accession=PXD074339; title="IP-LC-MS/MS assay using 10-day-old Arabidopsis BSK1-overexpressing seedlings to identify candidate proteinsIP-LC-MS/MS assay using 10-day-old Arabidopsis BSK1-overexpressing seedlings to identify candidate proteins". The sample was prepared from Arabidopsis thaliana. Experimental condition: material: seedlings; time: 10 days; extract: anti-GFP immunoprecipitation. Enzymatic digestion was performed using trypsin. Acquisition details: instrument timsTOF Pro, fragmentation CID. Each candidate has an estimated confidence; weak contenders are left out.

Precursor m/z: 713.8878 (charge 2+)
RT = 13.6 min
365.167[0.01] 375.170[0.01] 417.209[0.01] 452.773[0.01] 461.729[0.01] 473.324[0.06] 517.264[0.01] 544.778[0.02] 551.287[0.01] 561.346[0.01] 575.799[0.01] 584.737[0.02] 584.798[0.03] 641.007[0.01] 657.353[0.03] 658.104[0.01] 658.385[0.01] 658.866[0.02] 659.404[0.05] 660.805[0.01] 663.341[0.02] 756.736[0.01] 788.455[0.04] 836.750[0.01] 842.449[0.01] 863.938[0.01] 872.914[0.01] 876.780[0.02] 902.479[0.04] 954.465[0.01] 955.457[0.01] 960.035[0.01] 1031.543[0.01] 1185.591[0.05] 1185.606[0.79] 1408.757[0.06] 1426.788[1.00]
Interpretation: LKPGENEADGLKR - 0.90
Monoisotopic mass: 1425.7576 Da; Share of listed intensity explained: 48%; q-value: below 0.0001
Annotation: 473.324 -> y4, 902.479 -> y8, 544.778 -> y10 2+ +GE, 1185.591 -> y11 +P, 657.353 -> y12 2+ +K, 954.465 -> b9, 1426.788 -> prec